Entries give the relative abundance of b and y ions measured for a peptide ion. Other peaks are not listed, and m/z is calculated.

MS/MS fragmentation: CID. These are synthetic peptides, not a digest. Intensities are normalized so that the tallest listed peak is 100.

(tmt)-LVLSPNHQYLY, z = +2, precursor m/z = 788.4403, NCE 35
343.254	2	b1
442.323	3	b2
495.800	7	b7^2
555.407	5	b3
559.830	62	b8^2
586.287	2	y4
641.361	100	b9^2
642.439	11	b4
697.903	88	b10^2
723.346	3	y5
853.534	8	b6
934.442	4	y7
990.593	13	b7
1021.474	3	y8
1118.652	2	b8
1134.558	2	y9
1233.626	1	y10

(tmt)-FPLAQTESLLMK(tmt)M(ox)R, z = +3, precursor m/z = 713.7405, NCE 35
377.239	43	b1
562.330	14	y7^2
881.991	100	y13^2
923.537	14	y5

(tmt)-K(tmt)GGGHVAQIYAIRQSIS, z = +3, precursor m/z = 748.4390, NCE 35
351.239	4	b3^2
379.750	4	b4^2
434.225	41	y4
448.279	65	b5^2
497.814	39	b6^2
533.332	49	b7^2
587.428	12	b1
589.830	8	y10^2
590.326	18	y5
597.361	100	b8^2
625.349	4	y11^2
644.450	8	b2
653.903	41	b9^2
701.471	20	b3
703.410	18	y6
735.435	16	b10^2
758.492	4	b4
770.954	18	b11^2
771.923	14	y14^2
774.447	18	y7
827.496	10	b12^2
828.944	2	y16^2
895.551	8	b5
905.546	6	b13^2
937.510	49	y8
969.576	8	b14^2
994.620	6	b6
1013.092	14	b15^2
1050.594	27	y9
1065.657	2	b7
1178.653	14	y10
1249.690	22	y11
1348.758	6	y12

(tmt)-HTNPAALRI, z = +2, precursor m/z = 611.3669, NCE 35
288.203	6	y2
320.711	1	y6^2
340.190	17	b4^2
367.229	50	b1
375.708	32	b5^2
401.287	5	y3
411.227	60	b6^2
467.769	8	b7^2
468.277	19	b2
472.324	7	y4
543.361	5	y5
545.820	94	b8^2
582.320	73	b3
640.414	55	y6
679.372	2	b4
750.410	17	b5
754.457	35	y7
821.447	35	b6
855.505	100	y8
934.531	19	b7

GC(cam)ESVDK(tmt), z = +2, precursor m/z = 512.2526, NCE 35
218.059	7	b2
347.102	8	b3
376.276	16	y1
403.727	3	y5^2
434.134	10	b4
483.742	1	y6^2
491.303	100	y2
533.202	26	b5
590.371	16	y3
648.229	8	b6
677.403	20	y4
806.446	11	y5

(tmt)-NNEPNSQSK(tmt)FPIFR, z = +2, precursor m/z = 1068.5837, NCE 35
322.187	2	y2
344.213	5	b1
435.271	1	y3
458.256	15	b2
532.324	28	y4
587.299	55	b3
669.890	2	y9^2
679.393	20	y5
684.351	3	b4
729.391	6	b9^2
775.438	49	y11^2
798.394	9	b5
802.925	13	b10^2
839.959	7	y12^2
851.452	4	b11^2
885.426	7	b6
896.981	10	y13^2
907.994	18	b12^2
981.528	19	b13^2
1013.485	11	b7
1036.651	60	y6
1100.517	4	b8
1123.682	15	y7
1251.741	6	y8
1338.773	14	y9
1452.816	3	y10
1457.775	15	b9
1549.869	100	y11
1604.843	32	b10
1678.911	10	y12
1792.954	8	y13
1814.980	5	b12
1962.049	22	b13

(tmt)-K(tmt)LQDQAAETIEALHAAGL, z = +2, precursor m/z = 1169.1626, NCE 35
468.257	8	y5
581.341	3	y6
587.428	14	b1
652.378	10	y7
697.867	1	y14^2
700.512	7	b2
722.414	15	b9^2
755.381	1	y15^2
778.956	12	b10^2
781.420	4	y8
819.410	1	y16^2
828.571	7	b3
843.477	50	b11^2
875.952	3	y17^2
878.996	100	b12^2
894.504	4	y9
935.538	78	b13^2
943.598	43	b4
995.552	14	y10
1004.067	85	b14^2
1039.586	88	b15^2
1071.656	15	b5
1075.104	68	b16^2
1103.615	60	b17^2
1124.595	6	y11
1142.693	12	b6
1195.632	3	y12
1213.730	7	b7
1266.669	3	y13
1342.773	14	b8
1394.727	8	y14
1443.821	4	b9
1556.905	10	b10
1685.947	10	b11
1750.897	4	y17
1756.984	11	b12
1870.069	24	b13

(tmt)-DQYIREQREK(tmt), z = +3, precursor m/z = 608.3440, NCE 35
331.213	4	y3^2
345.197	27	b1
376.276	42	y1
395.243	66	y4^2
453.256	4	b5^2
459.764	7	y5^2
473.256	9	b2
505.318	22	y2
517.777	7	b6^2
537.815	7	y6^2
581.806	22	b7^2
594.357	100	y7^2
636.319	6	b3
659.857	21	b8^2
661.419	9	y3
675.888	4	y8^2
724.378	31	b9^2
739.917	28	y9^2
749.403	6	b4
789.478	10	y4
905.504	3	b5
918.521	3	y5
1034.547	18	b6

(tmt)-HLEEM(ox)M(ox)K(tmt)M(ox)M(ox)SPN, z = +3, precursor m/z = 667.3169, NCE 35
230.114	18	y2
317.146	7	y3
367.229	1	b1
369.703	2	b4^2
443.221	5	b5^2
464.181	3	y4
480.313	3	b2
484.741	1	y6^2
516.738	6	b6^2
558.258	4	y7^2
609.356	9	b3
611.216	6	y5
631.776	8	y8^2
695.367	27	b7^2
738.398	4	b4
768.885	22	b8^2
842.403	33	b9^2
885.919	100	b10^2
968.474	2	y6
1032.469	2	b6

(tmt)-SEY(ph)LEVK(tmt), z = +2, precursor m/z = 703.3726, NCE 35
317.202	18	b1
359.239	3	y4^2
376.276	88	y1
446.245	35	b2
475.344	100	y2
604.387	30	y3
689.274	12	b3
717.471	23	y4
802.359	20	b4
931.401	73	b5
960.500	40	y5
1030.470	63	b6
1089.543	9	y6